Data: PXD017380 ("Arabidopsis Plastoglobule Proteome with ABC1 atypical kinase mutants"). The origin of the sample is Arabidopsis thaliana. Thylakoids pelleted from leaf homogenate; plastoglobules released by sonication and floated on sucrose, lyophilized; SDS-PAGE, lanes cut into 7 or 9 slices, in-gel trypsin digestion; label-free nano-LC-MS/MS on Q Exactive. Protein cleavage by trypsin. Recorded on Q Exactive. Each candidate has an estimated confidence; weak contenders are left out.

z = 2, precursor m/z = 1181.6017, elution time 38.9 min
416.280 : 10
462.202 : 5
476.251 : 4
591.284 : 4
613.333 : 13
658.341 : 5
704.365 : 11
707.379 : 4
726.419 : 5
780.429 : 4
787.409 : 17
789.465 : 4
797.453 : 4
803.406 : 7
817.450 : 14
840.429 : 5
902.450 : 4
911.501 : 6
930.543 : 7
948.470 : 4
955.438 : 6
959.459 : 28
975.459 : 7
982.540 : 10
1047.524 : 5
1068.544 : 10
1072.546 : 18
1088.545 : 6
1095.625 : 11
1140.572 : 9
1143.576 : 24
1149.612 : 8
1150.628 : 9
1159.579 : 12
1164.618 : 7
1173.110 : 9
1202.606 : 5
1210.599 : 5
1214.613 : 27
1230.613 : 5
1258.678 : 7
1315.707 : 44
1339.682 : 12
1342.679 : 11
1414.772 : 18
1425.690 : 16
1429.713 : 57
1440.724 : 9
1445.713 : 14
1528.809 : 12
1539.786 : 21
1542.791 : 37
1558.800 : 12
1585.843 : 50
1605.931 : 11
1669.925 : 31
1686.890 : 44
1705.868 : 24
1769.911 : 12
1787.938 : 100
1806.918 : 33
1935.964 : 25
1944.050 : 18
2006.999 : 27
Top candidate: ISM(ox)AGVTTGNVGYLANAIHEVTK - strong
Mods: oxidation on M3
Calculated mass: 2361.1998 Da
Intensity explained: 40%
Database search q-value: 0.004
Precursor neutral mass: 2361.189 Da
Identified fragments: y5 613.33; y6 726.42; y7 797.45; y8 911.50; y9 982.54; y10 1095.63; y11 1258.68; y12 1315.71; y13 1414.77; y14 1528.81; y15 1585.84; y16 1686.89; y17 1787.94; y19 1944.05; b11 1047.52; y7-NH3 780.43; y17-H2O 1769.91; y21-H2O^2+ 1072.55; parent-CH4SO^2+ 1149.61; parent-NH3^2+ 1173.11